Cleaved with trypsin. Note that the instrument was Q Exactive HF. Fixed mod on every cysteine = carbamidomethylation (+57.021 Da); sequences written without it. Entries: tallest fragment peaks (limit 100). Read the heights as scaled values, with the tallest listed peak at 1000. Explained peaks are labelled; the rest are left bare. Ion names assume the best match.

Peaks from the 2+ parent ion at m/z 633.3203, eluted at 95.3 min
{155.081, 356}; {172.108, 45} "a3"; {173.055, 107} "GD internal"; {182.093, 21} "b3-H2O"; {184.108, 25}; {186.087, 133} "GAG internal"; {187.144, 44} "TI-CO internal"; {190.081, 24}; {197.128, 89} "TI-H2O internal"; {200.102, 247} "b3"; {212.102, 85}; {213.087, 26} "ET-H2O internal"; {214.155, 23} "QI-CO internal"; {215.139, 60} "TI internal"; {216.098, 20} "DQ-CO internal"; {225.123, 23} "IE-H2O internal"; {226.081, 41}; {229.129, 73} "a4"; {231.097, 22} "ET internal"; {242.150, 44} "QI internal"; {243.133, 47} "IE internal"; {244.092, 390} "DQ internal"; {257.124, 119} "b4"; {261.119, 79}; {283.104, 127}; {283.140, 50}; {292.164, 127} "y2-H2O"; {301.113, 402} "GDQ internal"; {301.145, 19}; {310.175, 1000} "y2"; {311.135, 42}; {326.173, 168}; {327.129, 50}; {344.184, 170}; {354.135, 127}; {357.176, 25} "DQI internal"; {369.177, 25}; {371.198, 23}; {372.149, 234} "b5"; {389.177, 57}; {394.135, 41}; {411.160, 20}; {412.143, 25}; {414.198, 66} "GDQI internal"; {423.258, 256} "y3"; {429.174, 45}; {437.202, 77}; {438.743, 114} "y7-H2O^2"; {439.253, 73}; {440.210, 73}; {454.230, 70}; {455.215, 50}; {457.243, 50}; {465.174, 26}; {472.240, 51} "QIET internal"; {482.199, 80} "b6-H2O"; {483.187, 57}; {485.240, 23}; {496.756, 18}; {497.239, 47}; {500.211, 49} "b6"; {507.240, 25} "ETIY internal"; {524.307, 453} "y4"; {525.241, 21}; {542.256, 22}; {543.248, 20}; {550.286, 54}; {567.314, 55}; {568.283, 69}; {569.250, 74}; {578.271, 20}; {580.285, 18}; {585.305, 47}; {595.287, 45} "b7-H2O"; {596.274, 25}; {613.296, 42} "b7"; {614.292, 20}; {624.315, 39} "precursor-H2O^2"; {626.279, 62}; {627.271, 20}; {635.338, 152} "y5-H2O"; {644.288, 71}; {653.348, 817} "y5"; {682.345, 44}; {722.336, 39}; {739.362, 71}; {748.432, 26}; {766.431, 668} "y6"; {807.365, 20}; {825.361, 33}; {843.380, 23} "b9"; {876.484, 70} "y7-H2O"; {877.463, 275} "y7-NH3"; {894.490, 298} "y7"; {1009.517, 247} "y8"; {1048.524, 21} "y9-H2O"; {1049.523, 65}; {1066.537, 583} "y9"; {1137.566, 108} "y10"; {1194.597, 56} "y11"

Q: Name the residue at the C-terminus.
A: K (lysine).

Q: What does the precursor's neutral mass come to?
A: By the relation M = (m/z − 1.00728) × 2, M is 1264.626 Da.

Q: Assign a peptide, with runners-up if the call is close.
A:
1. AGAGDQIETIYK (99%)

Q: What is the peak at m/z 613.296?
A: That peak, m/z 613.296, is b7: the first 7 residues (AGAGDQI), charge 1+.

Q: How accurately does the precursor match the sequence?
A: The mass error is -3.1 ppm, as the calculated m/z is 633.3222.

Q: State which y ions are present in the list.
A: y2, y3, y4, y5, y6, y7, y8, y9, y10 and y11.

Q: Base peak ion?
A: m/z 310.175 is due to y2, that is, the last 2 residues (YK), charge 1+.